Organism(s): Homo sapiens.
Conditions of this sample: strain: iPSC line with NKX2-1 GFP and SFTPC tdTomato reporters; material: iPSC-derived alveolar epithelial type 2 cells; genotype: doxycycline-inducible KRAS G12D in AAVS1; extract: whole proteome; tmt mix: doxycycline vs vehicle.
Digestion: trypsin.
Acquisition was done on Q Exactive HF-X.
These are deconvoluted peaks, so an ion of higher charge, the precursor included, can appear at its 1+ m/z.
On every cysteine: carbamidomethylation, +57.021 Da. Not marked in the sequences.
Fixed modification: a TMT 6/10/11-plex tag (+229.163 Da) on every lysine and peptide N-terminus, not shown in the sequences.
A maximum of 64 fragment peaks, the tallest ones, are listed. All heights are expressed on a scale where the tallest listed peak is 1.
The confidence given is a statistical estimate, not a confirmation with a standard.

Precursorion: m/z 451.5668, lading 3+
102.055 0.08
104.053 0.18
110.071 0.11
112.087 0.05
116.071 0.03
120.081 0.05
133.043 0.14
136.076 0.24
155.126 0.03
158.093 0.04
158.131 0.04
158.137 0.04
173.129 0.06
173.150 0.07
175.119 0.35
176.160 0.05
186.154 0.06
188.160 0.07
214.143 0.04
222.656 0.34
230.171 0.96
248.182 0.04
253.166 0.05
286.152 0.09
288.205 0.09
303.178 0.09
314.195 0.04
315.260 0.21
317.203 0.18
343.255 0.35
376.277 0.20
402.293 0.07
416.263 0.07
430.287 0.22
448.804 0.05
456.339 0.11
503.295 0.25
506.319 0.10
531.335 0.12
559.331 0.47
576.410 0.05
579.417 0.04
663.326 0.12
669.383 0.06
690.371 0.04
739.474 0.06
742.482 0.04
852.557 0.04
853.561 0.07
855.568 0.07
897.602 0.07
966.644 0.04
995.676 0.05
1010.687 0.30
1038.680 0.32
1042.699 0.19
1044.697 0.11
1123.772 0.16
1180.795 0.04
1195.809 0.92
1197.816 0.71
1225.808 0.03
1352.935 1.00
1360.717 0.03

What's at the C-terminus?
Arginine, R.

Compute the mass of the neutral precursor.
A neutral mass of 1351.679 Da follows from (m/z − 1.00728) × 3.

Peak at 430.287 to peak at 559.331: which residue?
The gap amounts to 129.044; the matching residue is glutamate (E) at residue mass 129.043.

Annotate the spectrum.
175.119	y1
303.178	y2
416.263	y3
503.295	y4
663.326	y5
317.203	b1
430.287	b2
559.331	b3
690.371	b4
158.093	y1-NH3
286.152	y2-NH3
402.293	a2
531.335	a3
102.055	immonium E
104.053	immonium M
112.087	immonium R-NH3
133.043	immonium C(cam)
230.171	cleaved tag

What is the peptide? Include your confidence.
SLEMCSIQR
Match probability: 99%

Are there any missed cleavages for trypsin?
Missed sites: 0.

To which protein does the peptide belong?
Proline-serine-threonine phosphatase-interacting protein 2 (PSTPIP2, Q9H939), residues 255 to 263.

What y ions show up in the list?
y1, y2, y3, y4 and y5.